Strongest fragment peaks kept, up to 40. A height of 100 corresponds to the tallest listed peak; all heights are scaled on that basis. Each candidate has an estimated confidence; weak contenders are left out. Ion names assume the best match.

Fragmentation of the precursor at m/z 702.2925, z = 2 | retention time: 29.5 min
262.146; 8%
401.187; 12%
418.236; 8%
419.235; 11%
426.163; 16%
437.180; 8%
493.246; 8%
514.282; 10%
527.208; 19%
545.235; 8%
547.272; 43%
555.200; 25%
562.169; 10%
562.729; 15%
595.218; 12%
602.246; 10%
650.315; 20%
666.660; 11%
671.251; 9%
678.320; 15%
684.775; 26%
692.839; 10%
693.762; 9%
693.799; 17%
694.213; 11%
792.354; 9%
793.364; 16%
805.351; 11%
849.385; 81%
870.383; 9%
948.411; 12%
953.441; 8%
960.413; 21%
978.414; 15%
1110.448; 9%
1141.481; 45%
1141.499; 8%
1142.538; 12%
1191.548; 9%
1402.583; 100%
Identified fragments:
- y2 +SR, 262.146
- y4 +GV, 418.236
- y5 +E, 547.272
- y6 +M, 678.320
- y7 +N, 792.354
- y8 +G, 849.385
- y9 +E, 978.414
- y10 +Y, 1141.499
- b3 +FDY, 426.163
- b4 +E, 555.200
- y9-H2O, 960.413
- y10-NH3++, 562.729
- a4, 527.208
- p-NH3++, 693.799
Best match: FDYEGNMEGVSR - 0.99
PTMs: none | Molecular formula: C59H86N16O22S | Calculated monoisotopic mass: 1402.5823 Da | Precursor error: -8.5 ppm | Intensity explained: 42% | Observed mass: 1402.570 Da | Residues the ladder does not order: F1-D2, G9-V10, S11-R12

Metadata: Proteolysis: trypsin.